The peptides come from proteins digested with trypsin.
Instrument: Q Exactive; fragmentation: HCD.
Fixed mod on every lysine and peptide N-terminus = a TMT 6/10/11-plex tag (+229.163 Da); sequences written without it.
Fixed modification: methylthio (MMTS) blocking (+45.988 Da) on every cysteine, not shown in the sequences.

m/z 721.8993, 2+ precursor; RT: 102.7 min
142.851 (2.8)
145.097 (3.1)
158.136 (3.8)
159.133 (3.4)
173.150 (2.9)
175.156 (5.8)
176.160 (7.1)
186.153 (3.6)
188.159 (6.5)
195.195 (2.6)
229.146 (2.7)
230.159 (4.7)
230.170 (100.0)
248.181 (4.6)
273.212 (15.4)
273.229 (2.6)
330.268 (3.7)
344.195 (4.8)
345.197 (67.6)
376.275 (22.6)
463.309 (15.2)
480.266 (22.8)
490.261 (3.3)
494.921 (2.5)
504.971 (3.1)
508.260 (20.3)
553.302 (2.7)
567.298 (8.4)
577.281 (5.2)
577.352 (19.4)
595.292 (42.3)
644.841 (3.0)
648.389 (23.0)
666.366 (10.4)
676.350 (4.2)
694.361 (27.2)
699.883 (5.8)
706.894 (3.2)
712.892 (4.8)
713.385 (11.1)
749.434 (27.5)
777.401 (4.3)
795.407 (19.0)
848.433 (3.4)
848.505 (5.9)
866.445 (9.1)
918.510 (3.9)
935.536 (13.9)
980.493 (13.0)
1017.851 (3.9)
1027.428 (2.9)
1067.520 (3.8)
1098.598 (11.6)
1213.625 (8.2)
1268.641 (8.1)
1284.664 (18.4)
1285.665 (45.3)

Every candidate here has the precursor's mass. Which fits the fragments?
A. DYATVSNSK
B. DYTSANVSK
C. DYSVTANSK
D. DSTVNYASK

(C)

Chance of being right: 0.99
Fragment matches:
- tag ion, 230.170
- b1, 345.197
- y1, 376.275
- y2, 463.309
- a2, 480.266
- b2, 508.260
- a3, 567.298
- b3-H2O, 577.281
- y3, 577.352
- b3, 595.292
- y4, 648.389
- a4, 666.366
- b4-H2O, 676.350
- b4, 694.361
- p-H2O++, 712.892
- p-NH3++, 713.385
- y5, 749.434
- b5-H2O, 777.401
- b5, 795.407
- b6-H2O, 848.433
- y6, 848.505
- b6, 866.445
- y7-NH3, 918.510
- y7, 935.536
- b7, 980.493
- b8, 1067.520
- y8, 1098.598